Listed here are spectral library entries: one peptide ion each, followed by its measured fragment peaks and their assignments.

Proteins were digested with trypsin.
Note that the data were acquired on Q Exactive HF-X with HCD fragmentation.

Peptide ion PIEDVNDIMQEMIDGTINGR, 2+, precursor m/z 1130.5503
129.105: 6 / 171.114: 7 / 175.122: 11 y1+ / 183.152: 28 a2+ / 211.147: 21 b2+
228.138: 10 int(IN) / 232.144: 9 y2+ / 258.148: 7 / 276.160: 12 / 286.144: 6 int(IDG)
300.950: 18 / 302.121: 6 / 340.192: 27 b3+ / 346.187: 14 y3+ / 403.171: 11
455.220: 44 b4+ / 459.275: 9 y4+ / 486.299: 100 / 526.292: 14 a5+ / 554.288: 20 b5+
599.388: 6 / 617.345: 45 y6+ / 668.328: 9 b6+ / 686.420: 12 / 732.375: 31 y7+
766.332: 7 b7-NH3+ / 783.362: 31 b7+ / 845.460: 17 y8+ / 856.514: 8 / 861.462: 8
896.445: 11 b8+ / 938.496: 7 / 962.544: 18 / 976.498: 24 y9+ / 985.548: 13
986.575: 13 / 994.042: 17 / 994.543: 65 / 1032.566: 6 / 1036.068: 9
1044.559: 7 / 1045.067: 18 / 1085.594: 11 / 1105.541: 19 y10+ / 1121.128: 6
1121.585: 9 / 1122.061: 13 / 1122.548: 11 / 1187.612: 6 / 1198.679: 9
1233.601: 21 y11+ / 1300.693: 6 / 1313.727: 8 / 1314.736: 8 / 1364.643: 36 y12+
1383.767: 8 / 1384.795: 15 / 1455.806: 12 / 1456.789: 6 / 1477.727: 12 y13+
1584.862: 7 / 1592.760: 7 y14+ / 1593.745: 6 / 1706.797: 18 y15+
Est. probability: 0.99